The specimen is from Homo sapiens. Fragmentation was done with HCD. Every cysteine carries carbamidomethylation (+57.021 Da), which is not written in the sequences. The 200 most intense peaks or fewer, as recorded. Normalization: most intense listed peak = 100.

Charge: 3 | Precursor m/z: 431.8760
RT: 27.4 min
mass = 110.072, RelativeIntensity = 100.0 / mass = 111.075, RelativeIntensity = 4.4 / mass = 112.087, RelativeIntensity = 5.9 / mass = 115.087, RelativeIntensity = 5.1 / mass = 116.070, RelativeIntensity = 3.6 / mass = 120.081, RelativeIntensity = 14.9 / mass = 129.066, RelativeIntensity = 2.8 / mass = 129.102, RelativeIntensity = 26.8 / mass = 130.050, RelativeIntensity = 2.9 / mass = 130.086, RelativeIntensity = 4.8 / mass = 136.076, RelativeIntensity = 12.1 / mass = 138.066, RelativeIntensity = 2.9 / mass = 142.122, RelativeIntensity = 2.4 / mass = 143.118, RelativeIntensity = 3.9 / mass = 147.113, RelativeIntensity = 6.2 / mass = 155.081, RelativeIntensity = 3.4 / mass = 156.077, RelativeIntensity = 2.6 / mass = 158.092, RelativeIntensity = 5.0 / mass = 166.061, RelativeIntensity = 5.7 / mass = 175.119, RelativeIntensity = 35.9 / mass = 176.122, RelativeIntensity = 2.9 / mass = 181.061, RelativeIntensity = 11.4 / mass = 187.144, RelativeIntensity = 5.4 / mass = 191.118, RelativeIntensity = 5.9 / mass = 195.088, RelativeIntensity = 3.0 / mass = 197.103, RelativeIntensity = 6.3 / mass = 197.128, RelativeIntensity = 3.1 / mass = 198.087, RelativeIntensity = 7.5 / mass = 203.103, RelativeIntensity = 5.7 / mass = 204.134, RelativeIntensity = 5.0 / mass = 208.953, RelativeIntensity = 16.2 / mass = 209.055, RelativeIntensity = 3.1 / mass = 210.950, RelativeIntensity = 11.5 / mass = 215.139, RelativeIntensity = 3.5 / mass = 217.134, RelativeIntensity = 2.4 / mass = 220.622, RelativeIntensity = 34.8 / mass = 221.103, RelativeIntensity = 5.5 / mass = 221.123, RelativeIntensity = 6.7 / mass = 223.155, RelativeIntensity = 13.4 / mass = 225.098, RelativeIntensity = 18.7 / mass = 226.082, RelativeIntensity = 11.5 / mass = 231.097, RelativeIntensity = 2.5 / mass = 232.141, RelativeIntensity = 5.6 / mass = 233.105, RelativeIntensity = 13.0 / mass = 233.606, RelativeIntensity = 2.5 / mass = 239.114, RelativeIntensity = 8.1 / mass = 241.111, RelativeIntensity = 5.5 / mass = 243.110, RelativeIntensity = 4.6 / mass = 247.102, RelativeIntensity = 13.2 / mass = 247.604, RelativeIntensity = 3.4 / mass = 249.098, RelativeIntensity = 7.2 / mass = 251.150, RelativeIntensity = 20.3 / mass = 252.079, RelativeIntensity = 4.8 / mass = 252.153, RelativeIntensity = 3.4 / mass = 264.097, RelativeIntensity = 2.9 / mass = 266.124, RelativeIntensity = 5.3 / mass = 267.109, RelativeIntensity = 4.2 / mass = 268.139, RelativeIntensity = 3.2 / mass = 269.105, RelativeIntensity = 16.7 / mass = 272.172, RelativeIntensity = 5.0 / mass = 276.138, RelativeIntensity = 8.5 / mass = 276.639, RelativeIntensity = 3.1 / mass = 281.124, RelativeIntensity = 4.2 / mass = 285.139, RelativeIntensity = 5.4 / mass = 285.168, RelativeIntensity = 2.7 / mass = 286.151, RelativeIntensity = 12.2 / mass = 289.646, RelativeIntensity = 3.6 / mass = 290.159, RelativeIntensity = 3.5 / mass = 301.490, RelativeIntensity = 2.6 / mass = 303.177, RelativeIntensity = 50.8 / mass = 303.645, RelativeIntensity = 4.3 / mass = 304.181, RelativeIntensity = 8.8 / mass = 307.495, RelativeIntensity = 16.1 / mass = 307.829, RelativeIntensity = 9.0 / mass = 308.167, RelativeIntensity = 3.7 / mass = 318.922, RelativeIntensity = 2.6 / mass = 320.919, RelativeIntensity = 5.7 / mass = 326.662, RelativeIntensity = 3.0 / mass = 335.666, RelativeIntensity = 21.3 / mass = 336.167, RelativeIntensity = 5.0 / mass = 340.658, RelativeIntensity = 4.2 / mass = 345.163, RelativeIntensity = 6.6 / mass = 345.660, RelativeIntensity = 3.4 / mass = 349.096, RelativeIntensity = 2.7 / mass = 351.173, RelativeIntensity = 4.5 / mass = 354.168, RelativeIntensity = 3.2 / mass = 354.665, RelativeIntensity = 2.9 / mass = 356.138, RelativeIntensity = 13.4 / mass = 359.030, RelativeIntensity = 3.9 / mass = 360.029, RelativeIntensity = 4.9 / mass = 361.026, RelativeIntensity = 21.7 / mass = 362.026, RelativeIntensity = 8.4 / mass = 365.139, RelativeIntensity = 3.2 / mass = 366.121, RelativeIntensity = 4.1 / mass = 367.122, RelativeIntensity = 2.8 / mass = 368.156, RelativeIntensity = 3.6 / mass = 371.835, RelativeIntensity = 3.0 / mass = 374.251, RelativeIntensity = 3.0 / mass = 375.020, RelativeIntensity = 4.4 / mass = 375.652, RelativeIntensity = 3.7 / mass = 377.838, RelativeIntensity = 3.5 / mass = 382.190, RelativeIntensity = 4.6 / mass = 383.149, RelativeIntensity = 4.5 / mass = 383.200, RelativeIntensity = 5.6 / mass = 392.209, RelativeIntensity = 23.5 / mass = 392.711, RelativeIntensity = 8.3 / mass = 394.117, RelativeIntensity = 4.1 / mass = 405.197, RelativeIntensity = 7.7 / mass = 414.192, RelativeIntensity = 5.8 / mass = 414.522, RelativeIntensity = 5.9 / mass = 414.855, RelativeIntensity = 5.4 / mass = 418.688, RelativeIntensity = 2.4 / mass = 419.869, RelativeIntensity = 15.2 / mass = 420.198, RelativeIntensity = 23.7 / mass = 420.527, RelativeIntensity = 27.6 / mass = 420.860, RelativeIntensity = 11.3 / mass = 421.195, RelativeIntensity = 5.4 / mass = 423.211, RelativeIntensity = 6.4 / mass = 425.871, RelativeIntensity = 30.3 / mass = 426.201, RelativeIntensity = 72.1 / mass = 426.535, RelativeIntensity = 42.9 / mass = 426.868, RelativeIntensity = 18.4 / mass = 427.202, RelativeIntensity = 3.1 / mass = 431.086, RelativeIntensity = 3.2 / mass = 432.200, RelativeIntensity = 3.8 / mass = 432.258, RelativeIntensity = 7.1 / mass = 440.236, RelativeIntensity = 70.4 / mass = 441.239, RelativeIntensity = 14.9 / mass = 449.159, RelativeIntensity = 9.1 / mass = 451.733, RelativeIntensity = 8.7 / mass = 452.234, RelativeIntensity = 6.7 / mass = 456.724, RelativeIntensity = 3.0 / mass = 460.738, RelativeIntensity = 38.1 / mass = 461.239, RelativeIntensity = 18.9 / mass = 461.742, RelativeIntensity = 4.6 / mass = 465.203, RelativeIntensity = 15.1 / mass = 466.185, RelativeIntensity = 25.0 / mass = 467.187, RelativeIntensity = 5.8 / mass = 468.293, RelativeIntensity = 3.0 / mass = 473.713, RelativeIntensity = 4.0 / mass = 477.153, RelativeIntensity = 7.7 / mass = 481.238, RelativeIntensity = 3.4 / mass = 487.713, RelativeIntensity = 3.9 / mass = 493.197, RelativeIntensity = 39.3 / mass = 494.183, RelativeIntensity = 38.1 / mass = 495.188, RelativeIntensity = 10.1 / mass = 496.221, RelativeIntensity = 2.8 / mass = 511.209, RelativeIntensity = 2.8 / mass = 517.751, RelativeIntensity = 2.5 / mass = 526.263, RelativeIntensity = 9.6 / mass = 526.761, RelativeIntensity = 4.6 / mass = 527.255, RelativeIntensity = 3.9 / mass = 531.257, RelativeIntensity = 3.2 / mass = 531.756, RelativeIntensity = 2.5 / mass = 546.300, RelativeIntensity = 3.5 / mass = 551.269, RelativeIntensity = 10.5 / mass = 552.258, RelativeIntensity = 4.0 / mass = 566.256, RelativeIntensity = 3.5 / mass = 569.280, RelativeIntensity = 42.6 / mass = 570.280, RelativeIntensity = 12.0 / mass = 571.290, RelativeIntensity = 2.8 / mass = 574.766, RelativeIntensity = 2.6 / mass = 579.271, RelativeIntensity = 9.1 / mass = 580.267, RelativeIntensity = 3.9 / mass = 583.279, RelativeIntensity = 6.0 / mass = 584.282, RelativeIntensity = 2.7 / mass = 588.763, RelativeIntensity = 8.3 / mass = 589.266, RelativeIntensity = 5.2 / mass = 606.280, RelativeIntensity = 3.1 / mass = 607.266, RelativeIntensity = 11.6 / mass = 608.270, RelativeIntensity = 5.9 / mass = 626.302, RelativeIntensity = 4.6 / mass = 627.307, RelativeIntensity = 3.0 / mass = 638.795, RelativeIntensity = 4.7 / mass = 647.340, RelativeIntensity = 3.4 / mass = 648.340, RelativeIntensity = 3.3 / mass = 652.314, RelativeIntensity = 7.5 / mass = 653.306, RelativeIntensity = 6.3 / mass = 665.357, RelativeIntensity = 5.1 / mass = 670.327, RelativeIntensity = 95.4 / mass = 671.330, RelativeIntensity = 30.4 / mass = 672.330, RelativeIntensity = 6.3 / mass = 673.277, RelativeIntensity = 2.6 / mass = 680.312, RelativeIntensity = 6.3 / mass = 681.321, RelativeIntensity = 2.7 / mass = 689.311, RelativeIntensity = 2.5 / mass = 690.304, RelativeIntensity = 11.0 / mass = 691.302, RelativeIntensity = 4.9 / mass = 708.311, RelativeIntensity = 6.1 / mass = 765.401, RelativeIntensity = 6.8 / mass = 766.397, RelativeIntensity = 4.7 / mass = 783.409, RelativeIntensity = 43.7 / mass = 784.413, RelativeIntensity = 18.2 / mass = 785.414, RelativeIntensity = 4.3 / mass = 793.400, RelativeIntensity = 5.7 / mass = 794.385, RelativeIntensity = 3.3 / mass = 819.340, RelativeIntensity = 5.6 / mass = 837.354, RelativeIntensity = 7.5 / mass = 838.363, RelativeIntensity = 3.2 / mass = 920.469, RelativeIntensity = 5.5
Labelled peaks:
110.072 → immonium H
111.075 → immonium H M+1
112.087 → immonium R-NH3
158.092 → y1-NH3
175.119 → y1
176.122 → y1 M+1
187.144 → internal LT-CO
197.128 → internal LT-H2O
203.103 → internal TE-CO
215.139 → internal LT
220.622 → y3++
221.123 → y3++ M+1
223.155 → internal HL-CO
225.098 → b2-H2O
226.082 → b2-NH3
231.097 → internal TE
239.114 → internal EH-CO
241.111 → internal MH-CO
243.110 → b2
247.102 → b4-H2O++
247.604 → b4-H2O++ M+1
249.098 → internal EH-H2O
251.150 → internal HL
252.153 → internal HL M+1
266.124 → internal HQ
267.109 → internal EH
269.105 → internal MH
276.138 → y4-H2O++
276.639 → y4-H2O++ M+1
285.168 → y2-H2O
286.151 → y2-NH3
303.177 → y2
303.645 → b5-H2O++
304.181 → y2 M+1
307.495 → y7+++
307.829 → y7+++ M+1
326.662 → y5-H2O++
335.666 → y5++
336.167 → y5++ M+1
351.173 → y8+++
354.168 → b6-H2O++
356.138 → b3-H2O
368.156 → internal TEH
382.190 → internal MHL
383.149 → internal NMH
383.200 → y6-H2O++
392.209 → y6++
392.711 → y6++ M+1
418.688 → b7-H2O++
423.211 → y3-NH3
425.871 → p-H2O+++
426.201 → p-NH3+++
426.535 → p-NH3+++ M+1
426.868 → p-NH3+++ M+2
427.202 → p-NH3+++ M+3
440.236 → y3
441.239 → y3 M+1
451.733 → y7-H2O++
452.234 → y7-H2O++ M+1
460.738 → y7++
461.239 → y7++ M+1
461.742 → y7++ M+2
481.238 → internal HLTE
487.713 → b8-NH3++
493.197 → b4-H2O
494.183 → b4-NH3
495.188 → b4-NH3 M+1
496.221 → b8++
511.209 → b4
526.263 → y8++
526.761 → y8++ M+1
551.269 → y4-H2O
569.280 → y4
570.280 → y4 M+1
574.766 → y9-NH3++
583.279 → y9++
606.280 → b5-H2O
607.266 → b5-NH3
608.270 → b5-NH3 M+1
652.314 → y5-H2O
653.306 → y5-NH3
670.327 → y5
671.330 → y5 M+1
672.330 → y5 M+2
708.311 → b6-NH3
765.401 → y6-H2O
783.409 → y6
784.413 → y6 M+1
785.414 → y6 M+2
837.354 → b7-NH3
838.363 → b7-NH3 M+1
920.469 → y7
Call: QNMHLTEHQR [0.99]
Elemental formula: C52H84N20O17S
Monoisotopic mass: 1292.6044 Da
Precursor mass error: +1.4 ppm
Matched intensity: 67%
Protein match: Endothelial zinc finger protein induced by tumor necrosis factor alpha (ZNF71, Q9NQZ8)
Protein's organism: Homo sapiens
Neutral mass: 1292.606 Da
Stretches of unproven order: none